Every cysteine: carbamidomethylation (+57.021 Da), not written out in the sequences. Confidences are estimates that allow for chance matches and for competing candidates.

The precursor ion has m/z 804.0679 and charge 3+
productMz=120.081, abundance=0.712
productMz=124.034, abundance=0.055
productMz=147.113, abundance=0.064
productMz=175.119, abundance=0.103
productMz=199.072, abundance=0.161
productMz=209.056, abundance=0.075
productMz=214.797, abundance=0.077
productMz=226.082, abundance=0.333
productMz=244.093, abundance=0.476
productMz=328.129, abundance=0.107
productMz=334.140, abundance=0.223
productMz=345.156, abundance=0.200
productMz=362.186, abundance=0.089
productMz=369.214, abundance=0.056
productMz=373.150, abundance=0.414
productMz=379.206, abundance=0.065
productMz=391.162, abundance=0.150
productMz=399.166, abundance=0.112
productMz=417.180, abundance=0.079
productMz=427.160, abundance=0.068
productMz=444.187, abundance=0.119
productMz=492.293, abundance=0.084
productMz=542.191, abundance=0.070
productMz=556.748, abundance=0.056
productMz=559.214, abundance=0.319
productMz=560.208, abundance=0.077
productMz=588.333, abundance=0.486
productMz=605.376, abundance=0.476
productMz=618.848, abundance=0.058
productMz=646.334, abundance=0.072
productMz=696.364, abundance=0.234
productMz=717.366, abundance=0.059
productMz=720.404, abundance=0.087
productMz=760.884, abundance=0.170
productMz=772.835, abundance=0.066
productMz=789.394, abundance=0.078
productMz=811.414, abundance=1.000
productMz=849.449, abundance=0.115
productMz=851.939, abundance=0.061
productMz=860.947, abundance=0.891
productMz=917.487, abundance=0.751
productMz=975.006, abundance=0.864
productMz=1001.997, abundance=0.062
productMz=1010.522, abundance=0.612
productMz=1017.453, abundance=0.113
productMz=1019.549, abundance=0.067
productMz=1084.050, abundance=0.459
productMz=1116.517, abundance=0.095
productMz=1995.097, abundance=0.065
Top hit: ENFADLVTET[+27.9949]DKAVEDLIFGR (prob. 90%)
Formula: C106H164N26O38
Precursor error: +4.9 ppm
Share of listed intensity explained: 79%
Precursor neutral mass: 2409.182 Da
Stretches of unproven order: E1-N2, T10-K12, A13-V14, F19-G20
Fragment assignments:
productMz=120.081, abundance=0.712, annotation=imm(F)
productMz=124.034, abundance=0.055, annotation=?
productMz=147.113, abundance=0.064, annotation=?
productMz=175.119, abundance=0.103, annotation=y1
productMz=199.072, abundance=0.161, annotation=?
productMz=209.056, abundance=0.075, annotation=?
productMz=214.797, abundance=0.077, annotation=?
productMz=226.082, abundance=0.333, annotation=b2-H2O
productMz=244.093, abundance=0.476, annotation=b2
productMz=328.129, abundance=0.107, annotation=?
productMz=334.140, abundance=0.223, annotation=internal FAD
productMz=345.156, abundance=0.200, annotation=?
productMz=362.186, abundance=0.089, annotation=y3-NH3
productMz=369.214, abundance=0.056, annotation=?
productMz=373.150, abundance=0.414, annotation=b3-H2O
productMz=379.206, abundance=0.065, annotation=y3
productMz=391.162, abundance=0.150, annotation=b3
productMz=399.166, abundance=0.112, annotation=?
productMz=417.180, abundance=0.079, annotation=?
productMz=427.160, abundance=0.068, annotation=?
productMz=444.187, abundance=0.119, annotation=b4-H2O
productMz=492.293, abundance=0.084, annotation=y4
productMz=542.191, abundance=0.070, annotation=?
productMz=556.748, abundance=0.056, annotation=?
productMz=559.214, abundance=0.319, annotation=b5-H2O
productMz=560.208, abundance=0.077, annotation=?
productMz=588.333, abundance=0.486, annotation=?
productMz=605.376, abundance=0.476, annotation=y5
productMz=618.848, abundance=0.058, annotation=?
productMz=646.334, abundance=0.072, annotation=?
productMz=696.364, abundance=0.234, annotation=y12^2
productMz=717.366, abundance=0.059, annotation=?
productMz=720.404, abundance=0.087, annotation=y6
productMz=760.884, abundance=0.170, annotation=y13^2
productMz=772.835, abundance=0.066, annotation=?
productMz=789.394, abundance=0.078, annotation=?
productMz=811.414, abundance=1.000, annotation=y14^2
productMz=849.449, abundance=0.115, annotation=y7
productMz=851.939, abundance=0.061, annotation=y15-H2O^2
productMz=860.947, abundance=0.891, annotation=y15^2
productMz=917.487, abundance=0.751, annotation=y16^2
productMz=975.006, abundance=0.864, annotation=y17^2
productMz=1001.997, abundance=0.062, annotation=y18-NH3^2
productMz=1010.522, abundance=0.612, annotation=y18^2
productMz=1017.453, abundance=0.113, annotation=?
productMz=1019.549, abundance=0.067, annotation=y9
productMz=1084.050, abundance=0.459, annotation=y19^2
productMz=1116.517, abundance=0.095, annotation=?
productMz=1995.097, abundance=0.065, annotation=?

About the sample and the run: Biological source: Dreissena rostriformis bugensis. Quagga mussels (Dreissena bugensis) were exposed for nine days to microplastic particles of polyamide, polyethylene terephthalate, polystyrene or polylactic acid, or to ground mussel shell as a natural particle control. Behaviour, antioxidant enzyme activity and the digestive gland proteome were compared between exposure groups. Sample details: material: digestive gland. Enzymatic digestion was performed using trypsin. The instrument used was Q Exactive HF-X.